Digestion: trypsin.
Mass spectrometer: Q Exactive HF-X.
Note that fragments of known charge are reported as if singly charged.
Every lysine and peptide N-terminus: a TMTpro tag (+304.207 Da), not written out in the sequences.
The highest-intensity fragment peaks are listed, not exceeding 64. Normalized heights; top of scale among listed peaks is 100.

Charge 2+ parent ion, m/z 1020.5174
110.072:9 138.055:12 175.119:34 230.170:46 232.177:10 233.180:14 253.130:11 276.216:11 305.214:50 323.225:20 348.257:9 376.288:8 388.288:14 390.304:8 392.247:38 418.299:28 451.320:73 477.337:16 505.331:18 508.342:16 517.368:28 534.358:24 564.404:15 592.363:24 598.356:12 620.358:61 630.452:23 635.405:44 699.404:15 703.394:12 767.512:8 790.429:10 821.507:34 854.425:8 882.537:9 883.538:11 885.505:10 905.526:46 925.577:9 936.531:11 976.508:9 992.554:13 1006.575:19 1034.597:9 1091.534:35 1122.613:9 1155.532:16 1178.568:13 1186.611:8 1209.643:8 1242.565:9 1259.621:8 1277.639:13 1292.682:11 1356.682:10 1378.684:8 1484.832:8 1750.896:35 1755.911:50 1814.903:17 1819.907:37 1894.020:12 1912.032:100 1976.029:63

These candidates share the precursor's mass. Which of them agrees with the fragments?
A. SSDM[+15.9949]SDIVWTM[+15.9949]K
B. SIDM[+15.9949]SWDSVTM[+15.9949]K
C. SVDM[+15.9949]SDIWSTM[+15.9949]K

The answer is B, SIDM[+15.9949]SWDSVTM[+15.9949]K. Matching b and y ions: 5 for A, 11 for B and 4 for C.

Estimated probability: 0.99
Peak annotations: 451.320 (y1), 598.356 (y2), 699.404 (y3), 885.505 (y5), 1186.611 (y7), 392.247 (b1), 505.331 (b2), 620.358 (b3), 854.425 (b5), 1155.532 (b7), 1242.565 (b8), 534.358 (y2-CH4SO), 635.405 (y3-CH4SO), 821.507 (y5-CH4SO), 936.531 (y6-CH4SO), 1122.613 (y7-CH4SO), 1209.643 (y8-CH4SO), 1356.682 (y9-CH4SO), 703.394 (b4-CH4SO), 790.429 (b5-CH4SO), 976.508 (b6-CH4SO), 1091.534 (b7-CH4SO), 1178.568 (b8-CH4SO), 1277.639 (b9-CH4SO), 1378.684 (b10-CH4SO), 477.337 (a2), 592.363 (a3), 305.214 (intact tag)